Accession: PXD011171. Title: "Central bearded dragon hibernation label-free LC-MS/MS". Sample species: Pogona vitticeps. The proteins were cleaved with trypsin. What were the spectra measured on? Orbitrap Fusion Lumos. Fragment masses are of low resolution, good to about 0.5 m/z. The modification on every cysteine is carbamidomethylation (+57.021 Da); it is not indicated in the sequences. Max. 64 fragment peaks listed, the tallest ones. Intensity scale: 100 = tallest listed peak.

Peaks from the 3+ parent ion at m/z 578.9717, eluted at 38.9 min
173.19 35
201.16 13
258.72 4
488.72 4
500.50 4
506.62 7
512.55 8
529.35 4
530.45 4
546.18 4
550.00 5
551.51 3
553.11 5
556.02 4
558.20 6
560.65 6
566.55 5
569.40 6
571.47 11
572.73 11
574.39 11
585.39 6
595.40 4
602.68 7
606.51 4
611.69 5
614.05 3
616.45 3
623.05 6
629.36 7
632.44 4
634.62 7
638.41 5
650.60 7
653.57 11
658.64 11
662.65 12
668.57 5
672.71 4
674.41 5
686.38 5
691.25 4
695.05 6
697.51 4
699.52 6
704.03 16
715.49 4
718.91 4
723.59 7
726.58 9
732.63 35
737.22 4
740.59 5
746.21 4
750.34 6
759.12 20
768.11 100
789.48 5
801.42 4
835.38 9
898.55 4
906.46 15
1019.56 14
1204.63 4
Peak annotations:
* 571.47 = y5
* 835.38 = y7
* 906.46 = y8
* 1019.56 = y9
* 1204.63 = y11
* 653.57 = y12++
* 704.03 = y13++
* 732.63 = y14++
* 768.11 = y15++
* 512.55 = y15+++
* 201.16 = b2
* 173.19 = a2
* 759.12 = y15-H2O++ or b15++
Proposed sequence: SLAGTTGKIATYHESAK [0.99]
Mods: none
Elemental formula: C75H123N21O26
Intensity explained: 51%
Observed mass: 1733.893 Da